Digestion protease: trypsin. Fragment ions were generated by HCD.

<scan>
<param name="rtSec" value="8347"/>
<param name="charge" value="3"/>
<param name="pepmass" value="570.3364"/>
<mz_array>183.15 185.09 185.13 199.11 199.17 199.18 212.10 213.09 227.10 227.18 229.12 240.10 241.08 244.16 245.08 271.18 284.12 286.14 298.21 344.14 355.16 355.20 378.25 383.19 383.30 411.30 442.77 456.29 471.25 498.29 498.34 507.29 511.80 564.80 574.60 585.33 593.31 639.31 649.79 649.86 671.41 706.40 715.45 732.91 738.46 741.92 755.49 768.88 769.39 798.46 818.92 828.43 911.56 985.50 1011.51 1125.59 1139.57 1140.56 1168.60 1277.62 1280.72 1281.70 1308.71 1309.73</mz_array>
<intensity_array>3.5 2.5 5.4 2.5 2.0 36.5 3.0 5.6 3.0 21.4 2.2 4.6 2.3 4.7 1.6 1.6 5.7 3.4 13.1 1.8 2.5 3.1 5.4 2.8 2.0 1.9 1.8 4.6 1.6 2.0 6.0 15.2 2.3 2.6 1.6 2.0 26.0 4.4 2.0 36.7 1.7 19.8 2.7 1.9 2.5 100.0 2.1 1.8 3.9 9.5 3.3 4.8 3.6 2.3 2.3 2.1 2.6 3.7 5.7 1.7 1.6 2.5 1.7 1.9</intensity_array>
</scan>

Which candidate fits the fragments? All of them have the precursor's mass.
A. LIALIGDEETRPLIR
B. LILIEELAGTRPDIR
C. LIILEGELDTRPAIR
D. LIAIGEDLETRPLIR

Candidate A. b and y ions matched: 15 for A, 3 for B, 4 for C and 12 for D.

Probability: 99%
Annotated peaks: int(IA) 185.13, a2 199.18, b2 227.18, int(DE) 245.08, y2-NH3 271.18, int(IGD) 286.14, b3 298.21, y6^2+ 378.25, a4 383.30, b4 411.30, y7^2+ 442.77, y8-H2O^2+ 498.29, y4 498.34, y8^2+ 507.29, y9^2+ 564.80, y10^2+ 593.31, y11^2+ 649.86, y12^2+ 706.40, y13-H2O^2+ 732.91, y6-NH3 738.46, y13^2+ 741.92, y6 755.49, y14^2+ 798.46, y10-NH3 1168.60, a12 1280.72, b12 1308.71, b12 iso1 1309.73